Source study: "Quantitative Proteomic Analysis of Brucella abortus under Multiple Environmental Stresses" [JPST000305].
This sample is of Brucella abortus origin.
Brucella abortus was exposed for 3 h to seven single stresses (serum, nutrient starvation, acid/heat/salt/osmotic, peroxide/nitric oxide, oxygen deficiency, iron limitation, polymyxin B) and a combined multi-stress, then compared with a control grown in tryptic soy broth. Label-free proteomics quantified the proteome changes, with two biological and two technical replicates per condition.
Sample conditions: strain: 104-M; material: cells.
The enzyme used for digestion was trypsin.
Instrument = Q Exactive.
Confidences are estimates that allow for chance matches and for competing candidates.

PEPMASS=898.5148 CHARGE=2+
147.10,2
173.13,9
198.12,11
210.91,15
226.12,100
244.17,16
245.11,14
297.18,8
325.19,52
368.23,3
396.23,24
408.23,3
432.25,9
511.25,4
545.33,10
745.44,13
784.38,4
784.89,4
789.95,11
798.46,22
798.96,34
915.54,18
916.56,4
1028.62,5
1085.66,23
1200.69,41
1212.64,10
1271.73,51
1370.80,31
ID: SIPQVAN(deam)GLGISILSTPK, probability 0.99
Mods: deamidation on N7
Matched intensity: 88%
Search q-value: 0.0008
Protein: Small ribosomal subunit protein uS8 (rpsH, Q57CS2)
Residues: 93-110
Protein's organism: Brucella abortus
Stretches of unproven order: S1-I2, P3-Q4, G8-L9, G10-I11, S12-I13, S15-T16, P17-K18
Fragment assignments: internal PQ = 226.12 | internal PQV = 325.19 | y13 = 1271.73 | y12 = 1200.69 | y16++ M+1 = 798.96 | y14 = 1370.80 | internal PQVA = 396.23 | y11 = 1085.66 | y16++ = 798.46 | y9 = 915.54 | y2 = 244.17 | y7 = 745.44 | internal PQ-CO = 198.12 | y16-NH3++ = 789.95 | y5 = 545.33 | y4 = 432.25 | a2 = 173.13 | internal PQVAN(deam) = 511.25 | b4-H2O = 408.23